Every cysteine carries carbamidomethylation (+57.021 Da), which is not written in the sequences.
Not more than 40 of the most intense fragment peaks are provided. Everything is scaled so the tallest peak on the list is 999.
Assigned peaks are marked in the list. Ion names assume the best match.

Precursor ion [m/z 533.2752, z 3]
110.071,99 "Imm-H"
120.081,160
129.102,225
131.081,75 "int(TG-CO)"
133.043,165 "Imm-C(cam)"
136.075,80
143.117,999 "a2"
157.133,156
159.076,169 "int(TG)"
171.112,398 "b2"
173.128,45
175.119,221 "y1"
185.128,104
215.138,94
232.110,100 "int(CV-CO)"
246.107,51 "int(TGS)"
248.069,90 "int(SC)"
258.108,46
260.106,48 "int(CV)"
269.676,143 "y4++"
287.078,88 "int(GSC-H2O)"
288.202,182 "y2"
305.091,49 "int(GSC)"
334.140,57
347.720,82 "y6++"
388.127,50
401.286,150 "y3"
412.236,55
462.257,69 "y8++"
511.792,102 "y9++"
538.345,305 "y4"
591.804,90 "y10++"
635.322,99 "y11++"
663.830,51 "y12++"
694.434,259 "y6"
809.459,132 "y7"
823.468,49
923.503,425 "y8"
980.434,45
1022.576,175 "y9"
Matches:
1) AVTGSCVNDGVHIIR: 0.99
Modifications: only the fixed ones; Precursor mass error: -0.3 ppm; Intensity explained: 81%; Bonds covered: 12 of 14; Organism: Homo sapiens; Neutral mass: 1596.804 Da

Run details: Origin (species): Homo sapiens. Recorded for this sample: material: urine; clinical group: healthy; extract: protein fraction (ultrafiltration retentate, digested); fraction: fraction 6; method: LC-MS/MS, Q Exactive. The fragments were produced by HCD.